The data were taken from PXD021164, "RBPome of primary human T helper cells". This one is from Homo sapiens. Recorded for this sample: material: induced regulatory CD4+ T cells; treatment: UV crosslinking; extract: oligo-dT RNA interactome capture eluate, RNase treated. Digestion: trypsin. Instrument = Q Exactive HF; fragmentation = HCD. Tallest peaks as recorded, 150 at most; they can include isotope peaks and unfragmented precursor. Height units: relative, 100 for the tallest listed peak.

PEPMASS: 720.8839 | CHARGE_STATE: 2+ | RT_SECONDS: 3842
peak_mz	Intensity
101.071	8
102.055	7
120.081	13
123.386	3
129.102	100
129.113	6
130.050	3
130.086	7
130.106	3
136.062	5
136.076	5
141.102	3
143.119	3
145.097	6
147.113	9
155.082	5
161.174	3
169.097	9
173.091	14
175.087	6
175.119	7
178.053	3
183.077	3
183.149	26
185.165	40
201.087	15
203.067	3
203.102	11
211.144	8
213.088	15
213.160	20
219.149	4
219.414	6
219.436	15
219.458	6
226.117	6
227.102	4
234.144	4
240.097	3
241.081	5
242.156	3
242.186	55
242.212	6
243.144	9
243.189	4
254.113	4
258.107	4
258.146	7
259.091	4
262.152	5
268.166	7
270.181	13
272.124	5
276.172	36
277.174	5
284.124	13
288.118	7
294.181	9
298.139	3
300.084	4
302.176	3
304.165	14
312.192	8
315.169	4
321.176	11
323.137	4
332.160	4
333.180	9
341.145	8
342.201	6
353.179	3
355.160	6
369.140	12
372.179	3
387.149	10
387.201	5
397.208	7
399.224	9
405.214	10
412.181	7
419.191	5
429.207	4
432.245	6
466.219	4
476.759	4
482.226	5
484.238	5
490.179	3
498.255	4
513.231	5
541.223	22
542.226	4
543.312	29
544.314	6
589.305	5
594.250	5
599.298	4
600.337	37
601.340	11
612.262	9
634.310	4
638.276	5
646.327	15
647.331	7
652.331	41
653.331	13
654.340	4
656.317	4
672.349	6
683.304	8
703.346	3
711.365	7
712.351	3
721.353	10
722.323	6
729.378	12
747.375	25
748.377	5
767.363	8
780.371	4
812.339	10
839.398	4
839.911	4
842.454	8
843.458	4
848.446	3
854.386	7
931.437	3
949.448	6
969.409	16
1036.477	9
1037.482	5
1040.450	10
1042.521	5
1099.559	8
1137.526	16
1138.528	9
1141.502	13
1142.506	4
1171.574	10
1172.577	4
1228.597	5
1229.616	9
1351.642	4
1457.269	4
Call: VIEEQLEPAVE[Carbamidomethyl]K
Probability correct: 0.85
Other possibilities: none
Molecular formula: C63H105N15O23; Cleavages seen: 8 of 11; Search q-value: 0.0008; Organism: Homo sapiens; Precursor neutral mass: 1439.753 Da; Residues whose order the peaks leave open: V1-I2, E4-Q5, P8-A9
Fragment assignments:
imm. Q: 101.07
imm. E: 102.06
y1-H2O: 129.10
y1-NH3: 130.09
y1: 147.11
a2: 185.17
b2: 213.16
y2-H2O: 315.17
y2: 333.18
b3: 342.20
y3: 432.25
y8-H2O++: 476.76
b5: 599.30
y5: 600.34
y5 M+1: 601.34
y6-H2O: 711.37
y6-NH3: 712.35
y6: 729.38
y7: 842.45
y7 M+1: 843.46
y9: 1099.56
y10: 1228.60